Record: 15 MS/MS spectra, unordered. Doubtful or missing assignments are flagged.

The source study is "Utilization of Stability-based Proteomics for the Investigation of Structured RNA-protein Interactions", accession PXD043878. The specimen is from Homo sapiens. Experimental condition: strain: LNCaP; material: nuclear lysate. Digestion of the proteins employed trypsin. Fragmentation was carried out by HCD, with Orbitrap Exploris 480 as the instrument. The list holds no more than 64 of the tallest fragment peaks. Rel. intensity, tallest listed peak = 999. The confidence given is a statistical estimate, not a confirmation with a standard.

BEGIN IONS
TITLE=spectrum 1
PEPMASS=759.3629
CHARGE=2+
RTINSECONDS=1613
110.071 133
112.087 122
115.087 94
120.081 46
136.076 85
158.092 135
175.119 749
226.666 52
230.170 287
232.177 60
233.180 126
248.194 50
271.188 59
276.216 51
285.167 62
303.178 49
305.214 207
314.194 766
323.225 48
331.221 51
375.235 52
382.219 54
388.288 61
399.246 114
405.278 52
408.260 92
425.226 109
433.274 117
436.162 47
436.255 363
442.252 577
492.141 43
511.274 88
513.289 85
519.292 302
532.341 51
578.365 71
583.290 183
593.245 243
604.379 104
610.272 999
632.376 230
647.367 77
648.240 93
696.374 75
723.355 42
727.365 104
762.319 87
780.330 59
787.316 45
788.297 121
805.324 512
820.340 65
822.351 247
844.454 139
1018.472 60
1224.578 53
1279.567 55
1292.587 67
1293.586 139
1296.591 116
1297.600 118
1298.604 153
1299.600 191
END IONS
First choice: (tmtpro)-MM(ox)IPDC(triox)QRR (probable); or (tmtpro)-M(ox)MIPDC(triox)QRR (outside chance)
Modified residues: a TMTpro tag on the N-terminus, oxidation on M2 and trioxidation on C6 | Protein's organism: Homo sapiens
Peaks accounted for (first sequence): 175.119 is y1, 331.221 is y2, 610.272 is y4, 822.351 is y6, 436.255 is b1, 583.290 is b2, 696.374 is b3, 158.092 is y1-NH3, 314.194 is y2-NH3, 442.252 is y3-NH3, 593.245 is y4-NH3, 805.324 is y6-NH3, 1018.472 is y8-CH4SO, 519.292 is b2-CH4SO, 632.376 is b3-CH4SO, 844.454 is b5-CH4SO, 408.260 is a1, 727.365 is p-CH4SO 2+, 285.167 is QR internal, 436.162 is C(triox)QR internal, 492.141 is PDC(triox)Q internal, 648.240 is PDC(triox)QR internal, 112.087 is imm(R-NH3), 305.214 is whole tag

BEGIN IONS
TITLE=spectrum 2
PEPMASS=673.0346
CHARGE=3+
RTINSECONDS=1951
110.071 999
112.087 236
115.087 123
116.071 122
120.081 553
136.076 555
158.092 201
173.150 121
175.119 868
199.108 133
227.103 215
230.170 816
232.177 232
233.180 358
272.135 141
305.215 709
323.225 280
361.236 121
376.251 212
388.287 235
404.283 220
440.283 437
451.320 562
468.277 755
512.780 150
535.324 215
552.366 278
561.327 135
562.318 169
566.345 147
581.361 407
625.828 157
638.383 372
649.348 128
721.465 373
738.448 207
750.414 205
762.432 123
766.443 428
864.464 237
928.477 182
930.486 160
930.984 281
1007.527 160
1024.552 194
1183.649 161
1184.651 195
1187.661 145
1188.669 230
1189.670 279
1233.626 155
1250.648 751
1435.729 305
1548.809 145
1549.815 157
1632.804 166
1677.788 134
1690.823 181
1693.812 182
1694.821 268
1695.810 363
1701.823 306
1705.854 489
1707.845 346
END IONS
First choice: (tmtpro)-YLGQPEMGDK(tmtpro)NR with an M+1 precursor (secure)
Modified residues: a TMTpro tag on the N-terminus and a TMTpro tag on K10 | Protein's organism: Homo sapiens
Peaks accounted for: 175.119 is y1, 721.465 is y3, 361.236 is y3 2+, 1024.552 is y6, 512.780 is y6 2+, 1250.648 is y8, 625.828 is y8 2+, 1435.729 is y10, 1548.809 is y11, 468.277 is b1, 581.361 is b2, 638.383 is b3, 766.443 is b4, 864.464 is b10 2+, 158.092 is y1-NH3, 272.135 is y2-NH3, 1007.527 is y6-NH3, 1233.626 is y8-NH3, 440.283 is a1, 738.448 is a4, 112.087 is imm(R-NH3), 136.076 is imm(Y), 305.215 is whole tag, 1549.815 is y11 isotope

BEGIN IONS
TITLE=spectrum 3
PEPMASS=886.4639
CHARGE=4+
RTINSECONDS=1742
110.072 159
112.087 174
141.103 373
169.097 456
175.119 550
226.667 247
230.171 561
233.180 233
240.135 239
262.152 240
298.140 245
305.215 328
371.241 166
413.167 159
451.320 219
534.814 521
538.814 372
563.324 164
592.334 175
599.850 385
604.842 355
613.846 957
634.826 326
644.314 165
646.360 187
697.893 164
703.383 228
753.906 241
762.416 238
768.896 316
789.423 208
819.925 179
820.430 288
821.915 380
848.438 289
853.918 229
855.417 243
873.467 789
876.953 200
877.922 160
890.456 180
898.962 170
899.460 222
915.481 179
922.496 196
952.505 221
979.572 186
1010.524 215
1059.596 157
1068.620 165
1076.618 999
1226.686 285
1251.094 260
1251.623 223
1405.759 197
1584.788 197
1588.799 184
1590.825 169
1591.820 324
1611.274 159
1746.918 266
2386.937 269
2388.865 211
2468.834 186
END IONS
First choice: (tmtpro)-K(tmtpro)SEDGTPAEDGTPAATGGSQPPSMGRK(tmtpro) with an M+1 precursor (secure)
Modified residues: a TMTpro tag on the N-terminus, a TMTpro tag on K1 and a TMTpro tag on K27 | Protein's organism: Homo sapiens
Peaks accounted for: 451.320 is y1, 979.572 is y6, 1076.618 is y7, 538.814 is y7 2+, 646.360 is y9 2+, 1405.759 is y11, 703.383 is y11 2+, 753.906 is y12 2+, 789.423 is y13 2+, 873.467 is y15 2+, 952.505 is y17 2+, 1068.620 is b4, 534.814 is b4 2+, 563.324 is b5 2+, 1226.686 is b6, 613.846 is b6 2+, 697.893 is b8 2+, 762.416 is b9 2+, 819.925 is b10 2+, 848.438 is b11 2+, 898.962 is b12 2+, 1059.596 is y7-NH3, 915.481 is y16-NH3 2+, 604.842 is b6-H2O 2+, 890.456 is b12-NH3 2+, 141.103 is PA-CO internal, 169.097 is PA internal, 240.135 is PAA internal, 298.140 is PAE internal, 413.167 is PAED internal, 112.087 is imm(R-NH3), 305.215 is whole tag, 820.430 is b10 2+ isotope, 899.460 is b12 2+ isotope

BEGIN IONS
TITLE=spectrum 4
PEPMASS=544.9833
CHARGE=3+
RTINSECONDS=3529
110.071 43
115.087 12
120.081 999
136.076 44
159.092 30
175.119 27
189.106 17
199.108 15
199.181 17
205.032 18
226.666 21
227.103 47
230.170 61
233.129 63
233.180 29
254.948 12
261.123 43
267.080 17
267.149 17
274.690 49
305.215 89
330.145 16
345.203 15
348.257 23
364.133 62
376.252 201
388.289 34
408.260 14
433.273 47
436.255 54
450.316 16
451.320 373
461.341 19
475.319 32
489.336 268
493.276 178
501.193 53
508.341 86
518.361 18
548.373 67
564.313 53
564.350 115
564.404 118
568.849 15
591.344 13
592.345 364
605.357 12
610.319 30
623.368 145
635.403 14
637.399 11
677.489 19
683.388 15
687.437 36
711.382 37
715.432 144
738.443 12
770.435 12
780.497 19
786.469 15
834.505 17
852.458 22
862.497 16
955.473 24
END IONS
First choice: (tmtpro)-MGVPYCIIK(tmtpro) with an M+1 precursor (secure)
Modified residues: a TMTpro tag on the N-terminus and a TMTpro tag on K9 | Protein's organism: Homo sapiens
Peaks accounted for: 451.320 is y1, 564.404 is y2, 677.489 is y3, 780.497 is y4, 436.255 is b1, 493.276 is b2, 592.345 is b3, 852.458 is b5, 955.473 is b6, 408.260 is a1, 564.350 is a3, 364.133 is PYC internal, 136.076 is imm(Y), 305.215 is whole tag

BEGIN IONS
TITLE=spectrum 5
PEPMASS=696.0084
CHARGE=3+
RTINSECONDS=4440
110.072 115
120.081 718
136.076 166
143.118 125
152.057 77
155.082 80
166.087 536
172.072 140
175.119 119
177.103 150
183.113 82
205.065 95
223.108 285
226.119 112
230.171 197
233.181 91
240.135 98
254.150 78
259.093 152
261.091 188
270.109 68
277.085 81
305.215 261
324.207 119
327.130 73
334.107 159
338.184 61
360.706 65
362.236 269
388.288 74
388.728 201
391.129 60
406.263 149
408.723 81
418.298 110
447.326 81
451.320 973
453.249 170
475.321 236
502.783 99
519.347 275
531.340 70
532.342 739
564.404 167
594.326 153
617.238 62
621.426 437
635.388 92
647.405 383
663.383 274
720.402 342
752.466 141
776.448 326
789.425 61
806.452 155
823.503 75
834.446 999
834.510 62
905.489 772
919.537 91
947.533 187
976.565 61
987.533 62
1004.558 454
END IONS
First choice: (tmtpro)-GIGMGNIGPAGM(ox)GMEGIGF (uncertain); or (tmtpro)-GIGMGNIGPAGMGM(ox)EGIGF (uncertain)
Protein's organism: Homo sapiens
Peaks accounted for (first sequence): 166.087 is y1, 223.108 is y2, 362.236 is b1, 475.321 is b2, 532.342 is b3, 663.383 is b4, 720.402 is b5, 834.446 is b6, 947.533 is b7, 1004.558 is b8, 987.533 is b8-NH3, 447.326 is a2, 635.388 is a4, 806.452 is a6, 919.537 is a7, 976.565 is a8, 226.119 is GPA internal, 120.081 is imm(F), 305.215 is whole tag

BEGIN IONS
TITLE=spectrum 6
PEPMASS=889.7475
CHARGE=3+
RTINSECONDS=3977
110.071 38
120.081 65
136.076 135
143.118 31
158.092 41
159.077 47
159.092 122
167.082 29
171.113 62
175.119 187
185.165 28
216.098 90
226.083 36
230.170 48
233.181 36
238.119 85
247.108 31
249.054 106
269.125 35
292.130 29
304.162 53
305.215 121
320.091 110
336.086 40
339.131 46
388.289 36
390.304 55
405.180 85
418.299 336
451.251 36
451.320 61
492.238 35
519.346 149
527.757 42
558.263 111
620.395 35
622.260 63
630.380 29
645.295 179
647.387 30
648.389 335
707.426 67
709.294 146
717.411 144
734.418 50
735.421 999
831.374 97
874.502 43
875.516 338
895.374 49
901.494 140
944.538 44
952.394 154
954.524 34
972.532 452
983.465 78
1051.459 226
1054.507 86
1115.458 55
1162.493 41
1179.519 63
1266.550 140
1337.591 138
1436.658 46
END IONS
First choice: (tmtpro)-LTESPC(triox)ALVASQYGWSGNM(ox)ER (probable)
Modified residues: a TMTpro tag on the N-terminus, trioxidation on C6 and oxidation on M19 | Protein's organism: Homo sapiens
Peaks accounted for: 175.119 is y1, 304.162 is y2, 622.260 is y5, 709.294 is y6, 895.374 is y7, 952.394 is y8, 1115.458 is y9, 418.299 is b1, 519.346 is b2, 648.389 is b3, 735.421 is b4, 983.465 is b6, 1054.507 is b7, 158.092 is y1-NH3, 558.263 is y5-CH4SO, 645.295 is y6-CH4SO, 831.374 is y7-CH4SO, 1051.459 is y9-CH4SO, 1179.519 is y10-CH4SO, 1266.550 is y11-CH4SO, 1337.591 is y12-CH4SO, 1436.658 is y13-CH4SO, 630.380 is b3-H2O, 717.411 is b4-H2O, 390.304 is a1, 620.395 is a3, 707.426 is a4, 143.118 is VA-CO internal, 159.077 is AS internal, 171.113 is VA internal, 216.098 is SQ internal, 249.054 is PC(triox) internal, 292.130 is QY internal, 320.091 is PC(triox)A internal, 336.086 is SPC(triox) internal, 136.076 is imm(Y), 159.092 is imm(W), 305.215 is whole tag

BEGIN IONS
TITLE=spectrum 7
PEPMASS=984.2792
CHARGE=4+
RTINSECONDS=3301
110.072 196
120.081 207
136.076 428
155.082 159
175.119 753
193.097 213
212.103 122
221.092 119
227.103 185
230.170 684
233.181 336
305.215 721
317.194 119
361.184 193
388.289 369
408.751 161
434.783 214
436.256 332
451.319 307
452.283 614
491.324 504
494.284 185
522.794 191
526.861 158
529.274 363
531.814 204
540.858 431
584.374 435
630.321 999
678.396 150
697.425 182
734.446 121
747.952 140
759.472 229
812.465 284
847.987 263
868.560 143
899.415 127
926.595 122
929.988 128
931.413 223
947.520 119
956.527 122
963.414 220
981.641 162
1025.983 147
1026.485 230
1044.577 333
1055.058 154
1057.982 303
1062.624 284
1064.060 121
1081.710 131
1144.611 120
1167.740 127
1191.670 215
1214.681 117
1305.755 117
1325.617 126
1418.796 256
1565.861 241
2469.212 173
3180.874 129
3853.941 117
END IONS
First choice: (tmtpro)-MK(tmtpro)LVSPETEASEESLQFNLEK(tmtpro)PATGER with an M+1 precursor (secure)
Modified residues: a TMTpro tag on the N-terminus, a TMTpro tag on K2 and a TMTpro tag on K21 | Protein's organism: Homo sapiens
Peaks accounted for: 175.119 is y1, 361.184 is y3, 630.321 is y6, 1062.624 is y7, 531.814 is y7 2+, 1191.670 is y8, 1418.796 is y10, 1565.861 is y11, 947.520 is y14 2+, 436.256 is b1, 868.560 is b2, 434.783 is b2 2+, 981.641 is b3, 491.324 is b3 2+, 540.858 is b4 2+, 1167.740 is b5, 584.374 is b5 2+, 697.425 is b7 2+, 747.952 is b8 2+, 812.465 is b9 2+, 847.987 is b10 2+, 1064.060 is b14 2+, 1055.058 is b14-H2O 2+, 227.103 is PE internal, 120.081 is imm(F), 305.215 is whole tag

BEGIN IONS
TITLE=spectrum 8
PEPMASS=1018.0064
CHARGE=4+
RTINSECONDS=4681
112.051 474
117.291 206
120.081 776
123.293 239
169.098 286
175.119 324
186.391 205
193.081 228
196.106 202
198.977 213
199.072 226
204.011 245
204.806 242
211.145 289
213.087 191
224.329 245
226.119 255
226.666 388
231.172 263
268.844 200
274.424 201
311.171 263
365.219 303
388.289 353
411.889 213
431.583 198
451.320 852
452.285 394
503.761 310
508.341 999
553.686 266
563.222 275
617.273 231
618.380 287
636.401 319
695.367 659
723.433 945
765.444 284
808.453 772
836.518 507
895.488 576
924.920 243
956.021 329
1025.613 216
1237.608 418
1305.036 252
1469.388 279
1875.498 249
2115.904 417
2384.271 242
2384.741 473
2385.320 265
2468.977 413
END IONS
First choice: (tmtpro)-FQDLSEGSSISQLSFAEDISADEDDQILSQGK(tmtpro) with an M+1 precursor (probable)
Modified residues: a TMTpro tag on the N-terminus and a TMTpro tag on K32 | Protein's organism: Homo sapiens
Peaks accounted for: 451.320 is y1, 508.341 is y2, 636.401 is y3, 723.433 is y4, 836.518 is y5, 452.285 is b1, 695.367 is b3, 808.453 is b4, 895.488 is b5, 1237.608 is b9-H2O, 120.081 is imm(F)

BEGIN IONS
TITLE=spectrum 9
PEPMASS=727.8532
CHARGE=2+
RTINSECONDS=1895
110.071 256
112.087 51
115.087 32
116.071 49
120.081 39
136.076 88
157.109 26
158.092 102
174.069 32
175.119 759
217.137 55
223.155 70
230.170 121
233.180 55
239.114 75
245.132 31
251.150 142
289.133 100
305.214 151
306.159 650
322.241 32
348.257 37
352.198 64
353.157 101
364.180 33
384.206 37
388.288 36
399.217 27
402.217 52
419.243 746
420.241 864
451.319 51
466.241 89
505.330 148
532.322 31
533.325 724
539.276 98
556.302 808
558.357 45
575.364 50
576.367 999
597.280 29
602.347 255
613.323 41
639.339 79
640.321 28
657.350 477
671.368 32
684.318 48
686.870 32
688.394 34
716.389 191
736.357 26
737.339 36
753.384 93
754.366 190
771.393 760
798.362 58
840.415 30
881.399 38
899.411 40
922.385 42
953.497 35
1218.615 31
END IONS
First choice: (tmtpro)-DLC(triox)NTHLMR (probable)
Modified residues: a TMTpro tag on the N-terminus and trioxidation on C3 | Protein's organism: Homo sapiens
Peaks accounted for: 175.119 is y1, 306.159 is y2, 419.243 is y3, 556.302 is y4, 657.350 is y5, 771.393 is y6, 922.385 is y7, 420.241 is b1, 533.325 is b2, 684.318 is b3, 798.362 is b4, 899.411 is b5, 157.109 is y1-H2O, 158.092 is y1-NH3, 289.133 is y2-NH3, 402.217 is y3-NH3, 539.276 is y4-NH3, 639.339 is y5-H2O, 640.321 is y5-NH3, 753.384 is y6-H2O, 754.366 is y6-NH3, 881.399 is b5-H2O, 505.330 is a2, 217.137 is LM-CO internal, 223.155 is HL-CO internal, 239.114 is TH internal, 245.132 is LM internal, 251.150 is HL internal, 352.198 is THL internal, 353.157 is NTH internal, 466.241 is NTHL internal, 110.071 is imm(H), 112.087 is imm(R-NH3), 305.214 is whole tag

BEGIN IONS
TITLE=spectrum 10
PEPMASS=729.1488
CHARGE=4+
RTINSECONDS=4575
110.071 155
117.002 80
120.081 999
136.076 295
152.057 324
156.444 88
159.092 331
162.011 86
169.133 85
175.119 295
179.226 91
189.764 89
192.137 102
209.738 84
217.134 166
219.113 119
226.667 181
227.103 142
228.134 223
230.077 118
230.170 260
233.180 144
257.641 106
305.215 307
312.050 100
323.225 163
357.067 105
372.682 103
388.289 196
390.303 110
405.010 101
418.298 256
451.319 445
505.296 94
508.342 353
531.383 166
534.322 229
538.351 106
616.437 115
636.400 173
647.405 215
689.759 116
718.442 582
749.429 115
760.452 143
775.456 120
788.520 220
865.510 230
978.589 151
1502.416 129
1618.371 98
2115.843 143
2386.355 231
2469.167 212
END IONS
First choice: (tmtpro)-GATLAFLNDEVWNLSNVQQGK(tmtpro) with an M+1 precursor (favoured); or (tmtpro)-GATLAFLNDEVWNLSN(deam)VQQGK(tmtpro) (outside chance); or (tmtpro)-GATLAFLNDEVWN(deam)LSNVQQGK(tmtpro) (outside chance)
Protein's organism: Homo sapiens
Peaks accounted for (first sequence): 451.319 is y1, 508.342 is y2, 636.400 is y3, 534.322 is b3, 647.405 is b4, 718.442 is b5, 865.510 is b6, 978.589 is b7, 120.081 is imm(F), 159.092 is imm(W), 305.215 is whole tag

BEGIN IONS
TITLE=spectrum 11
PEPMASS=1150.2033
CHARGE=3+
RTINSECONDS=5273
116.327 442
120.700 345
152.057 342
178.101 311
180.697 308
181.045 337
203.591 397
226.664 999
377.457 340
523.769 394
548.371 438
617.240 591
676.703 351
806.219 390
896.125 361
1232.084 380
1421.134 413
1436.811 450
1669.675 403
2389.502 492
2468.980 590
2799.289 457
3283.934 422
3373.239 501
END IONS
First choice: (tmtpro)-EK(tmtpro)LQEEGGGSDEEETGSPSEDGMQSAR with an M+1 precursor (uncertain)
Peaks accounted for: 2468.980 is y24, 2799.289 is b21

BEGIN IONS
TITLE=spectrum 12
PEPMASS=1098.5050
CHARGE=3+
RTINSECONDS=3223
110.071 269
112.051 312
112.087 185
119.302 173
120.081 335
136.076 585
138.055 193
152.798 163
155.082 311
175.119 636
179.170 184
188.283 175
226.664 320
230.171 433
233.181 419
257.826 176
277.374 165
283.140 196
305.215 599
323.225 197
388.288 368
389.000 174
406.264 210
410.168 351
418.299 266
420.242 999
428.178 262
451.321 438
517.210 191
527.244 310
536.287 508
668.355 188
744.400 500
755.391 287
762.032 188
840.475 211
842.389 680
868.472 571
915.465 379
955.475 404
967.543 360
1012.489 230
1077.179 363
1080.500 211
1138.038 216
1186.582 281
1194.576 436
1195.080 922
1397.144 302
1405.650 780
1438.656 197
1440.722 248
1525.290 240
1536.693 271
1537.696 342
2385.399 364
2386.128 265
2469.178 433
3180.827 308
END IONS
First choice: (tmtpro)-N(deam)GSYDIGM(ox)ACGVESMSLADRGNPGNITSR (uncertain); or (tmtpro)-N(deam)GSYDIGMACGVESM(ox)SLADRGNPGNITSR (outside chance)
Protein's organism: Homo sapiens
Peaks accounted for (first sequence): 175.119 is y1, 744.400 is y7, 915.465 is y9, 536.287 is y10 2+, 420.242 is b1, 842.389 is b5, 955.475 is b6, 1012.489 is b7, 1440.722 is y14-NH3, 1077.179 is p-CH4SO 3+, 112.087 is imm(R-NH3), 136.076 is imm(Y), 305.215 is whole tag

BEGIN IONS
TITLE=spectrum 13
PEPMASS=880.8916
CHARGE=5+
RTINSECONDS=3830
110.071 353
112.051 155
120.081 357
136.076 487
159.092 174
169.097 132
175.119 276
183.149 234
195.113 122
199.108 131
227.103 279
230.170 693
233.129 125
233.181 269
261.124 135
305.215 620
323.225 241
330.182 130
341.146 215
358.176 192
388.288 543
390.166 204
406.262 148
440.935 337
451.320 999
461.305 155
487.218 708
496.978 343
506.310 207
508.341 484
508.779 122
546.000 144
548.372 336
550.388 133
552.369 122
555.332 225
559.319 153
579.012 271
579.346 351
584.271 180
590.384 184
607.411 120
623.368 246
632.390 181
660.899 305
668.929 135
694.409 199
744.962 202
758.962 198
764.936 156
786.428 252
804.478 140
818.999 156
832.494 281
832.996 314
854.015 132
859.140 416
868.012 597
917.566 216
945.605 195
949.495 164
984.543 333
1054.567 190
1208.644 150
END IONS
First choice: (tmtpro)-FLEHK(tmtpro)GPVFAPPYEPLPENVK(tmtpro)FYYDGK(tmtpro) with an M+2 precursor (probable)
Modified residues: a TMTpro tag on the N-terminus, a TMTpro tag on K5, a TMTpro tag on K21 and a TMTpro tag on K27 | Protein's organism: Homo sapiens
Peaks accounted for: 451.320 is y1, 508.341 is y2, 623.368 is y3, 786.428 is y4, 949.495 is y5, 764.936 is y7 2+, 984.543 is y11 2+, 694.409 is b3, 632.390 is b5 2+, 660.899 is b6 2+, 440.935 is b6 3+, 758.962 is b8 2+, 506.310 is b8 3+, 832.494 is b9 2+, 555.332 is b9 3+, 868.012 is b10 2+, 579.012 is b10 3+, 341.146 is PEN internal, 358.176 is PPY internal, 390.166 is PYE internal, 487.218 is PPYE internal, 584.271 is PPYEP internal, 110.071 is imm(H), 120.081 is imm(F), 136.076 is imm(Y), 305.215 is whole tag, 579.346 is b10 3+ isotope, 832.996 is b9 2+ isotope

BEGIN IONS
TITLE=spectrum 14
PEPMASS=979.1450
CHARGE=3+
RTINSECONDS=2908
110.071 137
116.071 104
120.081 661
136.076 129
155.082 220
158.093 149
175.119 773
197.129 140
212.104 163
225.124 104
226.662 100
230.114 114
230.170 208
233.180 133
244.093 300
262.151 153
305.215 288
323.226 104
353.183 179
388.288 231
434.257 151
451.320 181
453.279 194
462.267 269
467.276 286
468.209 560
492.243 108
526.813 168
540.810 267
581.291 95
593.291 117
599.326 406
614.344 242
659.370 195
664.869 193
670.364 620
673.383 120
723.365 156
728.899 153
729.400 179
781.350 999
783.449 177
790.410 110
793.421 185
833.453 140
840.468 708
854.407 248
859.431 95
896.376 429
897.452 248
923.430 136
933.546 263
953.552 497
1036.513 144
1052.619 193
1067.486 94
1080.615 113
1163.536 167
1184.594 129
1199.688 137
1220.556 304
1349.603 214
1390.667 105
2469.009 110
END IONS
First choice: (tmtpro)-RSVASQFFTQEEGPGIDGMTTSER with an M+1 precursor (secure)
Modified residues: a TMTpro tag on the N-terminus | Protein's organism: Homo sapiens
Peaks accounted for: 175.119 is y1, 492.243 is y4, 593.291 is y5, 781.350 is y7, 896.376 is y8, 1163.536 is y11, 1220.556 is y12, 1349.603 is y13, 933.546 is b6, 467.276 is b6 2+, 1080.615 is b7, 540.810 is b7 2+, 614.344 is b8 2+, 664.869 is b9 2+, 728.899 is b10 2+, 793.421 is b11 2+, 158.093 is y1-NH3, 1052.619 is a7, 212.104 is GPG internal, 120.081 is imm(F), 305.215 is whole tag, 729.400 is b10 2+ isotope

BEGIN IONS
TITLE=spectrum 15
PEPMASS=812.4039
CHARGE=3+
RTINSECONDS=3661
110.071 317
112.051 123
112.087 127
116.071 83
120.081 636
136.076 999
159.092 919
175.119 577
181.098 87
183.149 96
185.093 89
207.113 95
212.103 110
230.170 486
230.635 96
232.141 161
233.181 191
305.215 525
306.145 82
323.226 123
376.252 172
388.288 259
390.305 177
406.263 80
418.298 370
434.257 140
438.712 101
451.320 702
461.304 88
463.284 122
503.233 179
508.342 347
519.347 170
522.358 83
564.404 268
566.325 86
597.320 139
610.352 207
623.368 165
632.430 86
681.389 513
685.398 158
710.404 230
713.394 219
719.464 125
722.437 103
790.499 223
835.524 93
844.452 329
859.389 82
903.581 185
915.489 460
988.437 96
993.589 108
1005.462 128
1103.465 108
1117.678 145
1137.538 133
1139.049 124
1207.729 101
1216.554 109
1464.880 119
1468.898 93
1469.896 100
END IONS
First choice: (tmtpro)-ASFAYAWVLDETGEERER with an M+2 precursor (secure)
Modified residues: a TMTpro tag on the N-terminus | Protein's organism: Homo sapiens
Peaks accounted for: 175.119 is y1, 230.635 is y3 2+, 438.712 is y7 2+, 1005.462 is y8, 503.233 is y8 2+, 376.252 is b1, 463.284 is b2, 610.352 is b3, 681.389 is b4, 844.452 is b5, 915.489 is b6, 859.389 is y7-NH3, 988.437 is y8-NH3, 1103.465 is y9-NH3, 1216.554 is y10-NH3, 306.145 is SFA internal, 112.087 is imm(R-NH3), 120.081 is imm(F), 136.076 is imm(Y), 159.092 is imm(W), 305.215 is whole tag